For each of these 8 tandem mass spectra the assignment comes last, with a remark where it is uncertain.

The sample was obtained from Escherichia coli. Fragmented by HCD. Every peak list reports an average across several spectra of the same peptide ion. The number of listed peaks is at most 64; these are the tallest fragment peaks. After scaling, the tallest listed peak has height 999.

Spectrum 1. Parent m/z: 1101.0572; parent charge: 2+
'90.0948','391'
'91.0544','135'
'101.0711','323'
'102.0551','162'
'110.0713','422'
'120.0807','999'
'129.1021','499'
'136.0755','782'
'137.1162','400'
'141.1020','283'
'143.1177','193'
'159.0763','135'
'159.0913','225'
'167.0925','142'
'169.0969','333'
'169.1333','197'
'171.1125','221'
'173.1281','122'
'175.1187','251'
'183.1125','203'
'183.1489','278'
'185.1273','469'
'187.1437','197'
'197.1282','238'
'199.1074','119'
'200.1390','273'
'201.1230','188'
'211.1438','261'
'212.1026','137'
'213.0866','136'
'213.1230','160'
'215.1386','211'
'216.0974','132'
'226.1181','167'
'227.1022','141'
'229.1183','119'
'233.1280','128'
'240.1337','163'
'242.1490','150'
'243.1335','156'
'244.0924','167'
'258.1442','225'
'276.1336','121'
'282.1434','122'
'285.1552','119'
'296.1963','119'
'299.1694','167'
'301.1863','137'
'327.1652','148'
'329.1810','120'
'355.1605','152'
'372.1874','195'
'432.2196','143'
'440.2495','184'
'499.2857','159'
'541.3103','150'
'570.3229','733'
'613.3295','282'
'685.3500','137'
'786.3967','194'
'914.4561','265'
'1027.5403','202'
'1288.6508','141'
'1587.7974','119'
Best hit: SGLNLEGLENFIQTDASINR(+10) (firm, 99%)
Theoretical neutral mass: 2200.0999 Da
Explained intensity: 33%
Bonds covered: 11 of 19
Matched peaks: 120.0807 [immonium F] | 570.3229 [y5] | 185.1273 [y1] | 101.0711 [immonium Q] | 914.4561 [y8] | 258.1442 [b3] | 372.1874 [b4] | 786.3967 [y7] | 299.1694 [y2] | 240.1337 [b3-H2O] | 102.0551 [immonium E] | 499.2857 [y4] | 355.1605 [b4-NH3] | 1288.6508 [y11] | 685.3500 [y6] | 282.1434 [y2-NH3] | 1587.7974 [y14] | 285.1552 [int. GLN]

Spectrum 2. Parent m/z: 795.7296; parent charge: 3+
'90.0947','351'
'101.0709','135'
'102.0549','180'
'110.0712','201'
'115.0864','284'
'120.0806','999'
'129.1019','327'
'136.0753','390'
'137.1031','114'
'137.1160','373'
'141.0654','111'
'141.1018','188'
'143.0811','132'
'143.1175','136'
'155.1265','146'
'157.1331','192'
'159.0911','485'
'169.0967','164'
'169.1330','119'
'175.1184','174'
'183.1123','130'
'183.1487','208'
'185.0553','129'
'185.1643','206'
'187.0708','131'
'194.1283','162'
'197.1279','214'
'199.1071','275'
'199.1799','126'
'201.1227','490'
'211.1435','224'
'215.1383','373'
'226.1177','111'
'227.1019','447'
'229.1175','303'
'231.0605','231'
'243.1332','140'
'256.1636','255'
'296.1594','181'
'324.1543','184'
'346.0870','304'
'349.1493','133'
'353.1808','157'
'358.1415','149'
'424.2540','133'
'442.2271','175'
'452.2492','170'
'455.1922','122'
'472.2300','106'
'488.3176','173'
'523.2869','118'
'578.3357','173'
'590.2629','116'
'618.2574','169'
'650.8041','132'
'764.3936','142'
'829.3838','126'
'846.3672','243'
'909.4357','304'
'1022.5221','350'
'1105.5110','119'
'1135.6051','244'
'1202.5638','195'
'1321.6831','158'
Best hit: ELAGVAGC(cam)AVAIAPPEMYIDMAK(+8) (good, 90%)
Theoretical neutral mass: 2384.1670 Da
Explained intensity: 20%
Bonds covered: 6 of 22
Matched peaks: 136.0753 [immonium Y] | 137.1160 [y1-H2O] | 215.1383 [a2] | 1202.5638 [y10] | 296.1594 [b3-H2O] | 102.0549 [a1] | 452.2492 [b5-H2O] | 353.1808 [b4-H2O] | 155.1265 [y1] | 243.1332 [b2] | 829.3838 [b9] | 1105.5110 [y9] | 523.2869 [b6-H2O] | 472.2300 [y4]

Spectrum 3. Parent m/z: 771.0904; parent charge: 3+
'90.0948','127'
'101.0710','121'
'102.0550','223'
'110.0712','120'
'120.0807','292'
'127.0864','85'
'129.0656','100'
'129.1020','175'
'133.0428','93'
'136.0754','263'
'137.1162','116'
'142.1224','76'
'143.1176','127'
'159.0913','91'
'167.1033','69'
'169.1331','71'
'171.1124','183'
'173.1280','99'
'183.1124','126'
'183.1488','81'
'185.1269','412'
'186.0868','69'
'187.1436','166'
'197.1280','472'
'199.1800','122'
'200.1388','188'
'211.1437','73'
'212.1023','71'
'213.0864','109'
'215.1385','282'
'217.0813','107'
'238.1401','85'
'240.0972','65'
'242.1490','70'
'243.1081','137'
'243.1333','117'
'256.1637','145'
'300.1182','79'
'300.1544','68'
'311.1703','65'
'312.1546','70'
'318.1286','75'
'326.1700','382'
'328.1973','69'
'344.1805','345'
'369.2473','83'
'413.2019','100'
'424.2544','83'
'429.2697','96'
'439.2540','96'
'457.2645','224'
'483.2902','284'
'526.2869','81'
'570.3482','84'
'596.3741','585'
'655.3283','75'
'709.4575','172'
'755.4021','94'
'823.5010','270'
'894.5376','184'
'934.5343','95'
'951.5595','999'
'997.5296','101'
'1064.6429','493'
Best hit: LTEILSETC(cam)SIIGANILNIAR(+10) (firm, 99%)
Theoretical neutral mass: 2310.2493 Da
Explained intensity: 69%
Bonds covered: 14 of 20
Matched peaks: 951.5595 [y9] | 596.3741 [y5] | 1064.6429 [y10] | 197.1280 [b2-H2O] | 185.1269 [y1] | 326.1700 [b3-H2O] | 344.1805 [b3] | 483.2902 [y4] | 215.1385 [b2] | 823.5010 [y7] | 457.2645 [b4] | 102.0550 [immonium E] | 894.5376 [y8] | 171.1124 [int. IG] | 709.4575 [y6] | 187.1436 [a2] | 256.1637 [y2] | 243.1081 [int. GAN] | 143.1176 [int. IG-CO] | 101.0710 [int. GA-CO] | 243.1333 [int. EI] | 217.0813 [int. SE] | 129.0656 [int. GA] | 429.2697 [a4] | 439.2540 [b4-H2O] | 934.5343 [y9-NH3] | 133.0428 [immonium C(cam)] | 570.3482 [b5] | 369.2473 [y3] | 300.1182 [int. SET-H2O] | 318.1286 [int. SET] | 242.1490 [y4²⁺] | 186.0868 [int. AN]

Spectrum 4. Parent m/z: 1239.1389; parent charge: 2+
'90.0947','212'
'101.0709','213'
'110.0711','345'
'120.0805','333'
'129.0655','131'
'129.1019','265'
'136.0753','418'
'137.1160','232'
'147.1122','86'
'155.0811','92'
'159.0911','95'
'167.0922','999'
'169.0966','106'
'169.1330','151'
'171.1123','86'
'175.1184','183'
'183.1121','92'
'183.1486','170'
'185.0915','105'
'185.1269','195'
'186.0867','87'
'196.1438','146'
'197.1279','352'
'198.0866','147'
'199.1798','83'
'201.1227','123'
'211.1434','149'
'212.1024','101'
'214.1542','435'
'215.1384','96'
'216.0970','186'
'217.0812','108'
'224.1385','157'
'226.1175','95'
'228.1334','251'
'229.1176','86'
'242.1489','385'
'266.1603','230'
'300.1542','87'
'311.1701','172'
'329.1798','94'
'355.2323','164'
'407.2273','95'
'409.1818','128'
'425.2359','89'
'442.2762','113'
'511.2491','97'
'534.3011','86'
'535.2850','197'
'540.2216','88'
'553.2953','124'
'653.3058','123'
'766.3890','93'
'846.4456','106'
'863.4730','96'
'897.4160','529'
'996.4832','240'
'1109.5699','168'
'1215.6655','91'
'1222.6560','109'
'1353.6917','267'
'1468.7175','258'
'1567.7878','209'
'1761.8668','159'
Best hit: QLINTVH(cam)VDMLIVPLR(cam)DEEE (tentative, 55%); alternatively QLINTVHVDM(cam)LIVPLR(cam)DEEE (speculative, 5%)
Localization is not certain.
Matched peaks for the leading candidate: 214.1542 [a2] | 242.1489 [b2] | 110.0711 [immonium H] | 996.4832 [y16-NH3²⁺] | 101.0709 [a1] | 311.1701 [int. INT-H2O] | 1109.5699 [y18-H2O²⁺] | 355.2323 [b3] | 224.1385 [b2-H2O] | 409.1818 [int. H(cam)VD] | 553.2953 [b5-NH3] | 846.4456 [b7-NH3] | 863.4730 [b7] | 329.1798 [int. INT] | 540.2216 [int. H(cam)VDM]

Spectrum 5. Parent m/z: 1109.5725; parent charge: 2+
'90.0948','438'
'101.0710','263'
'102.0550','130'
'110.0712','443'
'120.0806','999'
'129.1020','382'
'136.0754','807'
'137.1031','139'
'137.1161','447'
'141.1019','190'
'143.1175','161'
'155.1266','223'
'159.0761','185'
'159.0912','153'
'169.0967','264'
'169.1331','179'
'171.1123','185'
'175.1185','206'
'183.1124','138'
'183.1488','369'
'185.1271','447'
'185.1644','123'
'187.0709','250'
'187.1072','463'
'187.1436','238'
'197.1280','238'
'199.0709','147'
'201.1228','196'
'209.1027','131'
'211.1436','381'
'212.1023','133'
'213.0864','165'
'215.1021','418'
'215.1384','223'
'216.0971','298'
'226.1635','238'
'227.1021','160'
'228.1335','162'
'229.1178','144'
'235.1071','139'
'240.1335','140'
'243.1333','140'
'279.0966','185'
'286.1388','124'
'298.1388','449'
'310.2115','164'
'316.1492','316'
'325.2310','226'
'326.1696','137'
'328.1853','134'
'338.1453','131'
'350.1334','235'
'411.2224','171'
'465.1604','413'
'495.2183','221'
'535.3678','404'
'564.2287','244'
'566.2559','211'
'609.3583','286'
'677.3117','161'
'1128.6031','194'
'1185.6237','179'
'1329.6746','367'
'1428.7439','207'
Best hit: DAYDVLIVGSGPAGAAAAIYSAR(+10) (good, 90%)
Theoretical neutral mass: 2217.1305 Da
Explained intensity: 24%
Bonds covered: 10 of 22
Matched peaks: 136.0754 [immonium Y] | 185.1271 [y1] | 465.1604 [b4] | 1329.6746 [y15] | 187.0709 [b2] | 564.2287 [b5] | 350.1334 [b3] | 1428.7439 [y16] | 1128.6031 [y12] | 159.0761 [a2] | 1185.6237 [y13] | 677.3117 [b6] | 326.1696 [y3-NH3] | 328.1853 [int. DVL]

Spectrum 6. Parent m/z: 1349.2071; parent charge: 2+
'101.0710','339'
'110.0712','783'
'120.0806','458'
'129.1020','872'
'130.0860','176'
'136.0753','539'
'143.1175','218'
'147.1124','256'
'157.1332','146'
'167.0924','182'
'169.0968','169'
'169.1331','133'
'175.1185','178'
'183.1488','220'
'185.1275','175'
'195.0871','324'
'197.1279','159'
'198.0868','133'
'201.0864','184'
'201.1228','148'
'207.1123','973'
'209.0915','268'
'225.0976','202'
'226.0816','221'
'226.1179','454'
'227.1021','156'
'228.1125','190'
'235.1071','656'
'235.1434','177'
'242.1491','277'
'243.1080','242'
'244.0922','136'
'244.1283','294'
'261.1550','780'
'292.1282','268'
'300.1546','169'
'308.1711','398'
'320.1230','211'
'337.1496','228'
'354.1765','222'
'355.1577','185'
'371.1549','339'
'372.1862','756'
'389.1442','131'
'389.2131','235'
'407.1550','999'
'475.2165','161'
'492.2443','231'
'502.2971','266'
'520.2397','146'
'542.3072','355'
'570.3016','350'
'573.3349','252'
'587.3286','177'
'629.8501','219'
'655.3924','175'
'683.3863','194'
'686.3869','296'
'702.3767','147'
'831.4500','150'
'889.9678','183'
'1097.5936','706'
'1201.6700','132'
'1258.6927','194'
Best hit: SFGDIPLVHGM(cam)PFISGIGIEALQNK (good, 85%)
Theoretical neutral mass: 2696.3996 Da
Explained intensity: 59%
Bonds covered: 10 of 24
Matched peaks: 407.1550 [b4] | 207.1123 [a2] | 129.1020 [y1-H2O] | 110.0712 [immonium H] | 261.1550 [y2] | 372.1862 [y3-NH3] | 235.1071 [b2] | 120.0806 [immonium F] | 101.0710 [immonium Q] | 195.0871 [int. HG] | 686.3869 [y13-H2O²⁺] | 244.1283 [y2-NH3] | 242.1491 [int. LQ] | 292.1282 [b3] | 502.2971 [y4] | 147.1124 [y1] | 573.3349 [y5] | 243.1080 [int. QN] | 389.2131 [y3] | 492.2443 [a5] | 320.1230 [int. FGD] | 201.0864 [int. EA] | 167.0924 [int. HG-CO] | 130.0860 [y1-NH3] | 185.1275 [int. AL] | 300.1546 [int. GIE] | 201.1228 [int. IS] | 702.3767 [y6] | 157.1332 [int. AL-CO] | 520.2397 [b5] | 389.1442 [b4-H2O]

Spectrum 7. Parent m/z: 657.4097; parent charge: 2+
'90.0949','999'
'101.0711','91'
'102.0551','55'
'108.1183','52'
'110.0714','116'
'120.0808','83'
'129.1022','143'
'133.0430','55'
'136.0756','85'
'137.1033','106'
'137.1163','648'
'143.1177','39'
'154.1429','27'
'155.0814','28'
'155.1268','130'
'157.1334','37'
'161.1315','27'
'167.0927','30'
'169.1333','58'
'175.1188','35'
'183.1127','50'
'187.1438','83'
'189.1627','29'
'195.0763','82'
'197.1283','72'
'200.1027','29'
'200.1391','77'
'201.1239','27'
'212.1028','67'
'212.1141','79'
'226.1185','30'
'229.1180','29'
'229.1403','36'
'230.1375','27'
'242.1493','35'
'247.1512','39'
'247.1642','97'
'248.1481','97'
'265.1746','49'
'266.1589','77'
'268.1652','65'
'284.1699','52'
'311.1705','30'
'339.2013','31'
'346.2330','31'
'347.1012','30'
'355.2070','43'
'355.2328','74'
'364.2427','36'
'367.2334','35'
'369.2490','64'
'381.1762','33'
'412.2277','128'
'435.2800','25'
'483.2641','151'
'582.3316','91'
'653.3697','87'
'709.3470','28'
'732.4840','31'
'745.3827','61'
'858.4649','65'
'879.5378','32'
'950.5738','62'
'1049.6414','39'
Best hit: K(+8)QVAILAVAGAEK(+8) (firm, 99%)
Theoretical neutral mass: 1312.8049 Da
Explained intensity: 43%
Bonds covered: 10 of 12
Matched peaks: 137.1163 [y1-H2O] | 483.2641 [y5] | 155.1268 [y1] | 412.2277 [y4] | 248.1481 [b2-NH3] | 247.1642 [b2-H2O] | 582.3316 [y6] | 101.0711 [immonium Q] | 653.3697 [y7] | 266.1589 [y2-H2O] | 355.2328 [int. LAVA] | 369.2490 [int. AILA] | 950.5738 [y10] | 102.0551 [immonium E] | 284.1699 [y2] | 265.1746 [b2] | 355.2070 [y3] | 1049.6414 [y11] | 364.2427 [b3] | 242.1493 [int. AVA] | 879.5378 [y9] | 346.2330 [b3-H2O] | 732.4840 [b7] | 200.1027 [int. AGA] | 435.2800 [b4]

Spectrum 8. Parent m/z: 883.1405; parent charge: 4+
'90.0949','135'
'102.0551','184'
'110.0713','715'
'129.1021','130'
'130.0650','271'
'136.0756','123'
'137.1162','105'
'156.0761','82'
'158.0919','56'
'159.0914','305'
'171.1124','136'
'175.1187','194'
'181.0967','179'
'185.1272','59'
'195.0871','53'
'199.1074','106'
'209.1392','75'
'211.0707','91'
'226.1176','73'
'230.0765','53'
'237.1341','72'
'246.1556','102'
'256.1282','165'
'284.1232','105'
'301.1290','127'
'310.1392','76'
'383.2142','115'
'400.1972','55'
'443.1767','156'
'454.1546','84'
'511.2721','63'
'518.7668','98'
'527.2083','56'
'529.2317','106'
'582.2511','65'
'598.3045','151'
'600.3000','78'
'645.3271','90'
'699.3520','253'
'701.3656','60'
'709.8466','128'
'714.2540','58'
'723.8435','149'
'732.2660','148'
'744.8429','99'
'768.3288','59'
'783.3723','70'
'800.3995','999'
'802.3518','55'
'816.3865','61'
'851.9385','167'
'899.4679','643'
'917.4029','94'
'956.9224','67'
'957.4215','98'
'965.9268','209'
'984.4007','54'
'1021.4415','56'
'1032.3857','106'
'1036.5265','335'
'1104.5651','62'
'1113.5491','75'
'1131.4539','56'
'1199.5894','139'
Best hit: RM(ox)AEENK(+8)WTDNAEPTEDSSDYHVTTSQHAR (fair, 70%); alternatively RMAEENK(+8)W(ox)TDNAEPTEDSSDYHVTTSQHAR (speculative, 20%)
Localization is not certain.
Matched peaks for the leading candidate: 800.3995 [y7] | 110.0713 [immonium H] | 899.4679 [y8] | 1036.5265 [y9] | 159.0914 [immonium W] | 699.3520 [y6] | 965.9268 [y17²⁺] | 175.1187 [y1] | 102.0551 [immonium E] | 181.0967 [int. PT-H2O] | 443.1767 [int. PTED] | 598.3045 [y5] | 1199.5894 [y10] | 171.1124 [int. PT-CO] | 301.1290 [int. YH] | 136.0756 [immonium Y] | 383.2142 [y3] | 199.1074 [int. PT] | 246.1556 [y2] | 744.8429 [y13²⁺] | 518.7668 [y9²⁺] | 957.4215 [y17-NH3²⁺] | 917.4029 [y16²⁺] | 600.3000 [y10²⁺] | 209.1392 [int. HV-CO] | 237.1341 [int. HV] | 783.3723 [y7-NH3] | 956.9224 [y17-H2O²⁺] | 511.2721 [y4] | 1021.4415 [b17²⁺] | 158.0919 [y1-NH3] | 802.3518 [y14²⁺] | 400.1972 [int. YHV] | 230.0765 [int. DN]